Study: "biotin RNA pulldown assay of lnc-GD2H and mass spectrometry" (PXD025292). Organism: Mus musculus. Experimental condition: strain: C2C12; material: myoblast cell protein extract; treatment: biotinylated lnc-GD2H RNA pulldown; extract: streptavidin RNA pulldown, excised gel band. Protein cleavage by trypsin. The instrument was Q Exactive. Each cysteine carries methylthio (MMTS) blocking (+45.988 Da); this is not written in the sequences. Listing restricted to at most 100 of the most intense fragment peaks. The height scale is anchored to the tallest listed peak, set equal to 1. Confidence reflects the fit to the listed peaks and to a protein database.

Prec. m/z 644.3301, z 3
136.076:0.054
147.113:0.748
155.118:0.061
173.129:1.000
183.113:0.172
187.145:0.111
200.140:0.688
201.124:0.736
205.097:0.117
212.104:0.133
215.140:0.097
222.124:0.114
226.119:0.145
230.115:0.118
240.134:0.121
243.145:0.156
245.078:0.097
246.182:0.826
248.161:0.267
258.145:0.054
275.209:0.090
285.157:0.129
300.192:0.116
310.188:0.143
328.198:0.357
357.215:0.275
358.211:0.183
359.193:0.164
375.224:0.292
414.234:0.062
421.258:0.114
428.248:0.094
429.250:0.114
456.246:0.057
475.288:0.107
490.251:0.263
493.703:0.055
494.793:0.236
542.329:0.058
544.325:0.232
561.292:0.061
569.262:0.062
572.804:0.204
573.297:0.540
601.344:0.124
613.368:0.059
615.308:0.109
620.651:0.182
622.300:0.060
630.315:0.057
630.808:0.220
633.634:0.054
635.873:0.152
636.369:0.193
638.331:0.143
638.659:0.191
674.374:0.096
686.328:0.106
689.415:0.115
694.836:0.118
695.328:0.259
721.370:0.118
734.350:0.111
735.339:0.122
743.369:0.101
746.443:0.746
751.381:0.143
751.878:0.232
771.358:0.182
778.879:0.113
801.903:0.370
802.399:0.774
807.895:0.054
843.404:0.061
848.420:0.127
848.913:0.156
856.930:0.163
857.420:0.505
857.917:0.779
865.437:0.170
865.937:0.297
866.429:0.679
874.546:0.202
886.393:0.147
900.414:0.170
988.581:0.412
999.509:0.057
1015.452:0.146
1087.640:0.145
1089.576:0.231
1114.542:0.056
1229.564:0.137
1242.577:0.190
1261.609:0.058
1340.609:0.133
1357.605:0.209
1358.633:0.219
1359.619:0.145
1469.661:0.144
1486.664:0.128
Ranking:
  AKQTLEN[Deamidated]ERGELAN[Deamidated]EVK, probability 0.98
PTMs: deamidation on N7 and deamidation on N14 | Chemical formula: C80H135N23O32 | Monoisotopic mass: 1929.9644 Da | From protein: Myosin-9 (Myh9, Q8VDD5) | Observed mass: 1929.968 Da | Residues whose order the peaks leave open: E8-E11
Peak assignments:
| m/z | ion |
|---|---|
| 147.113 | y1 |
| 246.182 | y2 |
| 375.224 | y3 |
| 490.251 | y4 |
| 561.292 | y5 |
| 674.374 | y6 |
| 573.297 | y10(2+) |
| 630.808 | y11(2+) |
| 695.328 | y12(2+) |
| 751.878 | y13(2+) |
| 802.399 | y14(2+) |
| 866.429 | y15(2+) |
| 620.651 | y16(3+) |
| 200.140 | b2 |
| 328.198 | b3 |
| 429.250 | b4 |
| 542.329 | b5 |
| 721.370 | b13(2+) |
| 778.879 | b14(2+) |
| 843.404 | b15(2+) |
| 357.215 | y3-18 |
| 999.509 | y9-17 |
| 1242.577 | y11-18 |
| 622.300 | y11-17(2+) |
| 686.328 | y12-18(2+) |
| 743.369 | y13-17(2+) |
| 857.420 | y15-18(2+) |
| 857.917 | y15-17(2+) |
| 183.113 | b2-17 |
| 310.188 | b3-18 |
| 638.331 | precursor-18(3+) |
| 638.659 | precursor-17(3+) |
| 187.145 | internal-TL-28 |
| 212.104 | internal-QT-18 |
| 215.140 | internal-TL |
| 230.115 | internal-QT |
| 245.078 | internal-EN[Deamidated] |
| 358.211 | internal-KQT |